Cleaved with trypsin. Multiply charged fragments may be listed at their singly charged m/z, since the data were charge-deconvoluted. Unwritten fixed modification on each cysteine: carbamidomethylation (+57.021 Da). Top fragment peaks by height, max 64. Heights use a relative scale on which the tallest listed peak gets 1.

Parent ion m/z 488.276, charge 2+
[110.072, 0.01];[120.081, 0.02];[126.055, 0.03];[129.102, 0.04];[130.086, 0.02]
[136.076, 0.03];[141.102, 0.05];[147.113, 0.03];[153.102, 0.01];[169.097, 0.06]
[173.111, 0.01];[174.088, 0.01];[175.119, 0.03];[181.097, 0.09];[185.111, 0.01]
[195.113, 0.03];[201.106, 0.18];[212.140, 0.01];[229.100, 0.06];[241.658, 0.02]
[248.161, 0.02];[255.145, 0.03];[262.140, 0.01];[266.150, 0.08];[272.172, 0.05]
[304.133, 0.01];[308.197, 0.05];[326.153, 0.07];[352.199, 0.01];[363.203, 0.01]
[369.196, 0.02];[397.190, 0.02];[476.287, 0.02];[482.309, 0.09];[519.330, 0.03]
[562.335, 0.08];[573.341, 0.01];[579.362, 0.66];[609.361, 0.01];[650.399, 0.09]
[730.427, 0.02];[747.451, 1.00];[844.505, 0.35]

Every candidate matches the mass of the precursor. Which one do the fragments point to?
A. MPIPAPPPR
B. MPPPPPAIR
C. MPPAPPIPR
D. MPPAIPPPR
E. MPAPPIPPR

Answer: C
The counts of b and y ions that match are 5 for A, 6 for B, 11 for C, 9 for D and 9 for E.

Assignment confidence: 99%
Fragment ions:
  141.102 internal PA-CO
  169.097 internal PA
  175.119 y1
  195.113 internal PP
  201.106 a2
  229.100 b2
  241.658 y4²⁺
  255.145 y2-NH3
  266.150 internal PPA
  272.172 y2
  308.197 internal PPI
  326.153 b3
  363.203 internal PPAP
  369.196 a4
  397.190 b4
  476.287 internal PAPPI
  482.309 y4
  562.335 y5-NH3
  573.341 internal PPAPPI
  579.362 y5
  650.399 y6
  730.427 y7-NH3
  747.451 y7
  844.505 y8